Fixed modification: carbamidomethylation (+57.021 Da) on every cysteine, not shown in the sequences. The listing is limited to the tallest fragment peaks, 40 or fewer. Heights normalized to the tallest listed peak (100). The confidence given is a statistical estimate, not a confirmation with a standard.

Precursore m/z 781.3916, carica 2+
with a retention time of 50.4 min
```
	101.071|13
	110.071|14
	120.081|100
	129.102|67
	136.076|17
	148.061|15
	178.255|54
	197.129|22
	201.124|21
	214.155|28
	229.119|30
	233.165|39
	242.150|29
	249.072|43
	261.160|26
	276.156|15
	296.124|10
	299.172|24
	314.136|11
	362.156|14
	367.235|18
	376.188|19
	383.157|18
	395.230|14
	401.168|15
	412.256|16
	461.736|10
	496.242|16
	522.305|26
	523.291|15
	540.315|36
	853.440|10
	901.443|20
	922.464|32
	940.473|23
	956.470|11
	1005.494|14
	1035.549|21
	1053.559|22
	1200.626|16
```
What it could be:
  QLGLQPSESIFLDD (confidence 0.99)
PTMs: none | Precursor mass error: +1.0 ppm | Bonds covered: 9 of 13 | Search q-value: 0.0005 | From protein: Acyl-CoA dehydrogenase family member 10 (ACAD10, Q6JQN1) | Position in protein: 200-213 | Specificity: one end was not made by the enzyme
Identified fragments: 249.072 (y2); 362.156 (y3); 242.150 (b2); 299.172 (b3); 412.256 (b4); 540.315 (b5); 853.440 (b8); 940.473 (b9); 1053.559 (b10); 1200.626 (b11); 395.230 (b4-NH3); 522.305 (b5-H2O); 523.291 (b5-NH3); 922.464 (b9-H2O); 1035.549 (b10-H2O); 101.071 (a1); 214.155 (a2); 201.124 (int(SI)); 229.119 (int(LD)); 233.165 (int(IF-CO)); 261.160 (int(IF)); 296.124 (int(PSE-H2O)); 314.136 (int(PSE)); 376.188 (int(FLD)); 401.168 (int(PSES)); 120.081 (Imm-F)

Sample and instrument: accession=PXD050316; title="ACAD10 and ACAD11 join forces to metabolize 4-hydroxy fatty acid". Organism of origin: Homo sapiens. The sample: material: cell lysate affinity pull-down; extract: anti-HA pull-down. enzyme=Glu-C. Instrument and fragmentation method: Orbitrap Fusion Lumos, HCD.